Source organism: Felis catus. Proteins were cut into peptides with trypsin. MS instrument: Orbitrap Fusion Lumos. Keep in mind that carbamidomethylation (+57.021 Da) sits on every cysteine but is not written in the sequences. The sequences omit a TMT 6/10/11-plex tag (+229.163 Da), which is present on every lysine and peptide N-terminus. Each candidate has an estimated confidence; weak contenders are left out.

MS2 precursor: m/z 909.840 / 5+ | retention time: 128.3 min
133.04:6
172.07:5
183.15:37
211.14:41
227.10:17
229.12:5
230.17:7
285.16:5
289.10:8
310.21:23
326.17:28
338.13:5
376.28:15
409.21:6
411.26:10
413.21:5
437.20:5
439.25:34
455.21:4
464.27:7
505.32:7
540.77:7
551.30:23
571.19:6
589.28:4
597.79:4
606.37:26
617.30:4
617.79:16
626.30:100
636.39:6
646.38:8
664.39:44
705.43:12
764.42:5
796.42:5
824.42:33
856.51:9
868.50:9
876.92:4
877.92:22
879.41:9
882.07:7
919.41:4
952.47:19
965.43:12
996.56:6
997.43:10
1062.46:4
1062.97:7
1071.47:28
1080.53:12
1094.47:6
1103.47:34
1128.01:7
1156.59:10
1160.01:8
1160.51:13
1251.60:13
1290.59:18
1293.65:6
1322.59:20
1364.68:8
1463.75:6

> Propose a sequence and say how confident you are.
YASICQQNGLVPIVEPEVLPDGDHDM[Oxidation]EHCQYVTEK, very high, 99%

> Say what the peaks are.
664.39 -> b4, 1103.47 -> y16++, 439.25 -> int PIVE, 824.42 -> b5, 1071.47 -> y16-CH4SO++, 326.17 -> int VEP, 606.37 -> y3, 310.21 -> int LVP, 551.30 -> b3, 1322.59 -> y20++, 952.47 -> b6, 1290.59 -> y20-CH4SO++, 376.28 -> y1, 1251.60 -> b9, 1160.51 -> y17++ iso1, 1080.53 -> b7, 965.43 -> y14-CH4SO++, 705.43 -> y4, 997.43 -> y14++, 1156.59 -> y7, 868.50 -> y5, 646.38 -> b4-H2O, 1364.68 -> b10, 1160.01 -> y17++, 1128.01 -> y17-CH4SO++, 464.27 -> b2, 230.17 -> cleaved tag, 505.32 -> y2, 882.07 -> y20+++, 1094.47 -> y16-H2O++, 133.04 -> immonium C(cam), 996.56 -> y6, 1293.65 -> y8, 1463.75 -> b11, 636.39 -> a4, 285.16 -> int NGL, 796.42 -> a5, 413.21 -> int QNGL, 455.21 -> int VEPE

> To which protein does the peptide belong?
Fructose-bisphosphate aldolase (ALDOB, A0ABI7WN22), residues 202 to 236.